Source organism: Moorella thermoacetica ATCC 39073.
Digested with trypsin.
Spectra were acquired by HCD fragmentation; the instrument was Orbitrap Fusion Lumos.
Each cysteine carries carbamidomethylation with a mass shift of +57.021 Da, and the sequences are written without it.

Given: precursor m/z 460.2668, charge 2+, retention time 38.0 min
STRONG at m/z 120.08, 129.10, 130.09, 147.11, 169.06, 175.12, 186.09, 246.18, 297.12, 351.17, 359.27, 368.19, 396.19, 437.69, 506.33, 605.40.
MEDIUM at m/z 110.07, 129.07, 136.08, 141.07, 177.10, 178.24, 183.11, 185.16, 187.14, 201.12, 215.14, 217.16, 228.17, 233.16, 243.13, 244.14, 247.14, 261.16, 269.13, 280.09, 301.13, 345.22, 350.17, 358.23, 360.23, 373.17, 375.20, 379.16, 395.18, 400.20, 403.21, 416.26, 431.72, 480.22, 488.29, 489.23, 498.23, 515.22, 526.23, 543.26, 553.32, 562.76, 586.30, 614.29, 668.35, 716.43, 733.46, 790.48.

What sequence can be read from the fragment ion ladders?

Taking the precursor at m/z 460.2668 with its charge of 2+, we get a neutral mass of 918.519 Da.

Beginning at water plus a proton (19.018), read the y ions from the C-terminus:
y1 147.11: +128.09 = K
y2 246.18: +99.07 = V
y3 359.27: +113.09 = L/I
y4 506.33: +147.06 = F
y5 605.40: +99.07 = V
y6 733.46: +128.06 = Q
y7 790.48: +57.02 = G
From the last y ion to the whole peptide (MH+): 129.05 = E

The spectrum is assigned to EGQVFIVK, calculated mass 918.517 Da. Caveat: nothing in these steps tells L from I.

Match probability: 99%
Assignments: b3-H2O at 297.12 | y4 at 506.33 | y2 at 246.18 | y1 at 147.11 | y5 at 605.40 | imm F at 120.08 | y3 at 359.27 | y1-H2O at 129.10 | b4-H2O at 396.19 | y1-NH3 at 130.09 | b2-H2O at 169.06 | GQ internal at 186.09 | FI internal at 261.16 | VFI internal at 360.23 | y6-NH3 at 716.43 | VF internal at 247.14 | FI-CO internal at 233.16 | b5-H2O at 543.26 | y2-H2O at 228.17 | y7 at 790.48 | QVF internal at 375.20 | y6 at 733.46